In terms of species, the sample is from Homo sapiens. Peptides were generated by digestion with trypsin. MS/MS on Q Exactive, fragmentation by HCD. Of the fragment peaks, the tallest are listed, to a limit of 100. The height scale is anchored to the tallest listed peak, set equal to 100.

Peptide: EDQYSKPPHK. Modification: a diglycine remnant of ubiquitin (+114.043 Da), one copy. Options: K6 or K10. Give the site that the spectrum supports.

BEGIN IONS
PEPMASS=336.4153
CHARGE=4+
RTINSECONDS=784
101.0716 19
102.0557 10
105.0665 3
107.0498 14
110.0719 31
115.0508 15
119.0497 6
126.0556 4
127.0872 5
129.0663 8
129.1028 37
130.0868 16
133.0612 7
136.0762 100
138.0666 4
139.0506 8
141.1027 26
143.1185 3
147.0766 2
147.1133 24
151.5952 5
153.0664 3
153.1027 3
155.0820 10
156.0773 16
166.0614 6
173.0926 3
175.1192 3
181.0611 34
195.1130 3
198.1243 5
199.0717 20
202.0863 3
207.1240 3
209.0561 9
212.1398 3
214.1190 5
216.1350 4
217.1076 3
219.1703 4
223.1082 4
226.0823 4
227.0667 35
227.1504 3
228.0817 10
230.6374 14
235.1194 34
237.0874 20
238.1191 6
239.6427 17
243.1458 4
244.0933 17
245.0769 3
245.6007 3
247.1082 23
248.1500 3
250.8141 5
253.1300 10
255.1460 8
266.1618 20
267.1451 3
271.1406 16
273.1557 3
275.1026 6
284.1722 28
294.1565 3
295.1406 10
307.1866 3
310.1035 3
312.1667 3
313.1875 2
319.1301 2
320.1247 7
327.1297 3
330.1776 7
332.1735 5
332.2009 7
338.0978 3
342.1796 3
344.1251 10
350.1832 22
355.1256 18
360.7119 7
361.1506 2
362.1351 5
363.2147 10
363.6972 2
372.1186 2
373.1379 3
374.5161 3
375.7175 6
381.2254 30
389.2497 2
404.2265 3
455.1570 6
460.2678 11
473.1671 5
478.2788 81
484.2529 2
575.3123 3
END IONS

It sits on K6: EDQYSK(gg)PPHK. y(2) at 284.1722, y(3) at 381.2254 and y(4) at 478.2788: consistent with K6, not with K10.

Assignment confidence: 0.99
Marked peaks:
m/z 101.0716: imm Q
m/z 102.0557: a(1)
m/z 110.0719: imm H
m/z 129.1028: y(1)-H2O
m/z 130.0868: y(1)-NH3
m/z 136.0762: imm Y
m/z 147.1133: y(1)
m/z 227.0667: b(2)-H2O
m/z 239.6427: y(4)^2+
m/z 245.0769: b(2)
m/z 266.1618: y(2)-H2O
m/z 267.1451: y(2)-NH3
m/z 284.1722: y(2)
m/z 332.1735: internal-PPH
m/z 355.1256: b(3)-H2O
m/z 360.7119: y(5)^2+
m/z 363.2147: y(3)-H2O
m/z 373.1379: b(3)
m/z 381.2254: y(3)
m/z 404.2265: y(6)^2+
m/z 460.2678: y(4)-H2O
m/z 478.2788: y(4)